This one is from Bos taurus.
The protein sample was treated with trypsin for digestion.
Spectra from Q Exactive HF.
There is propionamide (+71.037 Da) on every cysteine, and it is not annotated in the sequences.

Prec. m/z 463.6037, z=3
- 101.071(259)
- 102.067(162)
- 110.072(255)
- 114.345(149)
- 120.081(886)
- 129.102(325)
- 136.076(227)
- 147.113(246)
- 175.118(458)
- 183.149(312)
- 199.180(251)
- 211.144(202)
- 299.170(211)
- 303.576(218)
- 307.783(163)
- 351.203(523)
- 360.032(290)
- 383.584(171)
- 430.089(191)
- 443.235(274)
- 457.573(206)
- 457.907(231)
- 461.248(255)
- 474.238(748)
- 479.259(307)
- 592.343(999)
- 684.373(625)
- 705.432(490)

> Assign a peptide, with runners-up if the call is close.
DKVMPLIIQGFK - 99%

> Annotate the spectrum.
147.113: y1; 351.203: y3; 479.259: y4; 592.343: y5; 705.432: y6; 474.238: b4; 684.373: b6; 129.102: y1-H2O; 461.248: y4-H2O; 183.149: internal PL-CO; 211.144: internal PL; 299.170: internal IQG; 101.071: Imm-Q; 120.081: Imm-F